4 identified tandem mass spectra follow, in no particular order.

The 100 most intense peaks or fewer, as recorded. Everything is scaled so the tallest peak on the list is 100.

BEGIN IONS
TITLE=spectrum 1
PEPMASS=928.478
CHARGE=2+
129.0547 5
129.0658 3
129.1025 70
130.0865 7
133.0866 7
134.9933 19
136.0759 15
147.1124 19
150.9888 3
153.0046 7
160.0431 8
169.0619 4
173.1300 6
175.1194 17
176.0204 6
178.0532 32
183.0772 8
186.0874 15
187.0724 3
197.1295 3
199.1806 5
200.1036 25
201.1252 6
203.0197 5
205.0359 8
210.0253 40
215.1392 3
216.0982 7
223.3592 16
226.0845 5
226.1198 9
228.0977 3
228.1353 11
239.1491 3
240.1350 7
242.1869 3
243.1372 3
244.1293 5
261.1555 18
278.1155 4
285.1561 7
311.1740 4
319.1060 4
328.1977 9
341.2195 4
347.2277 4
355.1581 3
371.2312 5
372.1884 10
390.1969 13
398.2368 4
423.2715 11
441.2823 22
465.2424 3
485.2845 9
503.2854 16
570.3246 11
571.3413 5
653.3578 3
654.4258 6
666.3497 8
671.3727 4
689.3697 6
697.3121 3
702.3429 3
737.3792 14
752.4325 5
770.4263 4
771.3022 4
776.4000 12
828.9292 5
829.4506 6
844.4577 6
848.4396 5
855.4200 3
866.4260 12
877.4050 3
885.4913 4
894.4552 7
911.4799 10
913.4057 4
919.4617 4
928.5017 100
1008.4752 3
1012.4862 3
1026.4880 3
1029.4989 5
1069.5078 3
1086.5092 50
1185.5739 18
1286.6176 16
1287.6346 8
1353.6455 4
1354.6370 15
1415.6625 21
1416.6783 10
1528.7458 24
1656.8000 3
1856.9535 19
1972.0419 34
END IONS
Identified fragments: 129.10 [y1-H2O], 1086.51 [y9], 200.10 [b2], 1528.75 [y13], 441.28 [b4], 1415.66 [y12], 147.11 [y1], 261.16 [y2], 1185.57 [y10], 1286.62 [y11], 503.29 [y4], 136.08 [imm(Y)], 737.38 [y6], 390.20 [y3], 866.43 [y7], 570.32 [b5], 423.27 [b4-H2O], 372.19 [y3-H2O], 328.20 [b3], 183.08 [b2-NH3], 666.35 [y5], 130.09 [y1-NH3], 173.13 [internal TV-CO], 201.13 [internal TV], 828.93 [y14^2+], 1029.50 [y8], 371.23 [internal KLE], 752.43 [b7-H2O], 244.13 [y2-NH3], 671.37 [b6], 770.43 [b7], 919.46 [precursor-H2O^2+], 311.17 [b3-NH3], 1353.65 [b12], 855.42 [b15^2+], 653.36 [b6-H2O], 242.19 [internal KL]
Proposed sequence: AQKLETVGYEAYLENK, very strong
Modified residues: none
Cleavages seen: 14 of 15

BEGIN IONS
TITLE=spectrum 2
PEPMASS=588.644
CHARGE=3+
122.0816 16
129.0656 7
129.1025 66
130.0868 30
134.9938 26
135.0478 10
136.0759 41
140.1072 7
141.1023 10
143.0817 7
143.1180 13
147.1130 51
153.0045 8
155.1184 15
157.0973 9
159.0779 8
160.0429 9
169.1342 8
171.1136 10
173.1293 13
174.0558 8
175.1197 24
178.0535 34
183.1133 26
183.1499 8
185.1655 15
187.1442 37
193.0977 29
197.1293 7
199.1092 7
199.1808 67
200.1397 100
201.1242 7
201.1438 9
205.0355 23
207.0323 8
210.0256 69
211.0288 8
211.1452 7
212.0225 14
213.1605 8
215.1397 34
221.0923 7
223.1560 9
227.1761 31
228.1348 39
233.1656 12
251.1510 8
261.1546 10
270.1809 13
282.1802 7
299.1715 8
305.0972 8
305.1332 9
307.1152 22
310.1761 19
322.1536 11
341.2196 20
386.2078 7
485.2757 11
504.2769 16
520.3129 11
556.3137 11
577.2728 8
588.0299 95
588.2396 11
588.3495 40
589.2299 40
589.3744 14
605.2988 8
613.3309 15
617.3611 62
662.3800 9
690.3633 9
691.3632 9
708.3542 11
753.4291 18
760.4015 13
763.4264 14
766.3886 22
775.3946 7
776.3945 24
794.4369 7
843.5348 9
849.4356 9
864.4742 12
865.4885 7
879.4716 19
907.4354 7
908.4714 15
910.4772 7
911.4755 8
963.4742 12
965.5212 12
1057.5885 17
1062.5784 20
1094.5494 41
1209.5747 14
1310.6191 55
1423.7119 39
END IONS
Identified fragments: 200.14 [a2], 129.10 [y1-H2O], 1310.62 [y11], 147.11 [y1], 1094.55 [y9], 136.08 [imm(Y)], 228.13 [b2], 1423.71 [y12], 130.09 [y1-NH3], 341.22 [b3], 310.18 [y2], 908.47 [y7], 1209.57 [y10], 485.28 [internal ENKL], 201.14 [a2 13C], 605.30 [y10^2+], 794.44 [y6]
Proposed sequence: NLILTDGENENKLYK, very strong
Modified residues: none
Cleavages seen: 9 of 14

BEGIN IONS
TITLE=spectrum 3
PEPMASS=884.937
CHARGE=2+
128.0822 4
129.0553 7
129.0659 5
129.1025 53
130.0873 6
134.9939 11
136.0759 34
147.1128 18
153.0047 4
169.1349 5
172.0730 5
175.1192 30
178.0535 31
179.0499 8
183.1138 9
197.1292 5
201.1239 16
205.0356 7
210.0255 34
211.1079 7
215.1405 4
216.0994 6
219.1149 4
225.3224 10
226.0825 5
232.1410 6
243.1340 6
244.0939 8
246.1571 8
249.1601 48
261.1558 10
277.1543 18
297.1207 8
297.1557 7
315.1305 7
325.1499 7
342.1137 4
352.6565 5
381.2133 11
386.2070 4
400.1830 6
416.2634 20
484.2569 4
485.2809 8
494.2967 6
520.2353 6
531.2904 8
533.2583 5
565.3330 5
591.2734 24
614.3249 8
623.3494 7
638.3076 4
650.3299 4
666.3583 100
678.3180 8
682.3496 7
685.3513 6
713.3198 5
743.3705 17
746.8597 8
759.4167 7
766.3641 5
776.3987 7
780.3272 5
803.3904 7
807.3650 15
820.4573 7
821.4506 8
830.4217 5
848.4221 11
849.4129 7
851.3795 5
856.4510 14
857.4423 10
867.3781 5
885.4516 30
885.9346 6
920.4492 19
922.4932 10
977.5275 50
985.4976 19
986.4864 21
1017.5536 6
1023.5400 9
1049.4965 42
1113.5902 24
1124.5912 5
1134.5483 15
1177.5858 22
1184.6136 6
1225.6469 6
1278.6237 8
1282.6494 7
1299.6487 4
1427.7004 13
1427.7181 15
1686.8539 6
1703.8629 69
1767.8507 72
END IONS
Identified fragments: 129.10 [y1-H2O], 277.15 [y2-NH3], 147.11 [y1], 201.12 [a2], 381.21 [y3], 922.49 [y8], 1023.54 [y9], 821.45 [y7], 1282.65 [y12], 211.11 [b2-H2O], 325.15 [b3-H2O], 494.30 [y4], 685.35 [y13^2+], 1225.65 [y11], 130.09 [y1-NH3], 400.18 [b4], 565.33 [y5], 1124.59 [y10]
Proposed sequence: EVNGSGTTTTQQALSFK, strong
Modified residues: none
Cleavages seen: 11 of 16

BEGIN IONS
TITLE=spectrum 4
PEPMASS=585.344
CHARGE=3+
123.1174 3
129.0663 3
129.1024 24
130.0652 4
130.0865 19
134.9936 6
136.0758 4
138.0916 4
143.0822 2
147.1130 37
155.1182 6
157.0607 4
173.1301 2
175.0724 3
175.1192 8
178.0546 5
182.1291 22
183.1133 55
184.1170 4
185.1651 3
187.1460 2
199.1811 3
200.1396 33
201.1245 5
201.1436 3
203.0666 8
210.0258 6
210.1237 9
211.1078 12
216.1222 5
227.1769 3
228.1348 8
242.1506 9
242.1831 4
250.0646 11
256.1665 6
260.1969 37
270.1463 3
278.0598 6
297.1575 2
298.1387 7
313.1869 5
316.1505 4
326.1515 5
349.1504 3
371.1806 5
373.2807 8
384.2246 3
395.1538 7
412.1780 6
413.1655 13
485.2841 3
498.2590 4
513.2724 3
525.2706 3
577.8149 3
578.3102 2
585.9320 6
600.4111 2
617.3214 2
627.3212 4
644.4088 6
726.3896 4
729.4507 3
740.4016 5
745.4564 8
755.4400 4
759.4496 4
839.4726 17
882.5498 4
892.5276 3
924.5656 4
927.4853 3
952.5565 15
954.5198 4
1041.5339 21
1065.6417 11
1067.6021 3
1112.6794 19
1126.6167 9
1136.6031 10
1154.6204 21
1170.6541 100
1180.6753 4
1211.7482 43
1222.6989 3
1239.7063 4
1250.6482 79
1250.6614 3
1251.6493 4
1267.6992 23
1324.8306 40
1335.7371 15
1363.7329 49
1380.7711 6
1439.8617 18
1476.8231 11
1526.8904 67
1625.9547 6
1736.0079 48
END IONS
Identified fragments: 1250.65 [b11-H2O], 1526.89 [y13], 1363.73 [b12-H2O], 1211.75 [y10], 1324.83 [y11], 260.20 [y2], 147.11 [y1], 200.14 [a2], 129.10 [y1-H2O], 1154.62 [b10], 1112.68 [y9], 130.09 [y1-NH3], 1439.86 [y12], 413.17 [b4-NH3], 211.11 [b2-NH3], 1476.82 [b13-H2O], 1136.60 [b10-H2O], 210.12 [b2-H2O], 1126.62 [a10], 228.13 [b2], 203.07 [internal SD], 373.28 [y3], 298.14 [b3-NH3], 1625.95 [y14], 1251.65 [b11-H2O 13C], 755.44 [y13-NH3^2+], 316.15 [internal SDI], 175.07 [internal SD-CO], 199.18 [internal II-CO], 577.81 [b10^2+], 525.27 [b5-H2O], 201.14 [a2 13C], 227.18 [internal II], 729.45 [y6], 297.16 [b3-H2O], 600.41 [y5], 187.15 [y3^2+]
Proposed sequence: QVSDIVNRIENIIIK, very strong
Modified residues: none
Cleavages seen: 11 of 14

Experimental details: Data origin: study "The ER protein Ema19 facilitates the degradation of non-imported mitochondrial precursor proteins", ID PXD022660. Species listed for the study: Chlamydomonas reinhardtii and Saccharomyces cerevisiae. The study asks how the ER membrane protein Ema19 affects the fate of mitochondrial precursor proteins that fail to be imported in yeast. Enzyme used for proteolysis: trypsin. What were the spectra measured on? Q Exactive HF. The software merged each recognised isotope cluster into one peak at charge 1.